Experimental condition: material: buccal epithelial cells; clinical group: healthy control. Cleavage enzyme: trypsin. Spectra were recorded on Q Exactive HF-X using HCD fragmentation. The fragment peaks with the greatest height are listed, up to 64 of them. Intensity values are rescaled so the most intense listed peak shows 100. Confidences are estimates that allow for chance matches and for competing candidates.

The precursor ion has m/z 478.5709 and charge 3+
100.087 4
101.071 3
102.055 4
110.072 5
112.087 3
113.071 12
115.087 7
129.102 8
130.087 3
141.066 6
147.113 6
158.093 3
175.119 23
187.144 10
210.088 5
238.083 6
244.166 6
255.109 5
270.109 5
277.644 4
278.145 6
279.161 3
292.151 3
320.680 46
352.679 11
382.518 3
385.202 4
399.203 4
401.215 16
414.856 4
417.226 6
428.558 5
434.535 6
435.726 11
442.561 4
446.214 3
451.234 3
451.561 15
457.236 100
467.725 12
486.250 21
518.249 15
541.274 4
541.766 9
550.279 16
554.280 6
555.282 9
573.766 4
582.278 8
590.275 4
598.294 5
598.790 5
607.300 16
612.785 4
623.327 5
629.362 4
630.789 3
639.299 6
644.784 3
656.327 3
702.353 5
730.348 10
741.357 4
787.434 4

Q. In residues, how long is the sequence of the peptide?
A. 11 amino acid residues.

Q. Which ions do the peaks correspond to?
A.
- y1, 175.119
- y3, 401.215
- y4 2+, 279.161
- y5 2+, 352.679
- y7 2+, 467.725
- y8 2+, 518.249
- y9 2+, 582.278
- y10 2+, 639.299
- b6, 730.348
- y1-NH3, 158.093
- y5-CH4SO 2+, 320.680
- y7-CH4SO 2+, 435.726
- y8-CH4SO 2+, 486.250
- y9-CH4SO 2+, 550.279
- y9-NH3 2+, 573.766
- y10-CH4SO 2+, 607.300
- y10-NH3 2+, 630.789
- b5-H2O 2+, 292.151
- a6, 702.353
- prec-CH4SO 3+, 457.236
- Q immonium, 101.071
- E immonium, 102.055
- R-NH3 immonium, 112.087

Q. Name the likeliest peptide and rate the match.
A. RNQTTEM[Oxidation]RPER 99%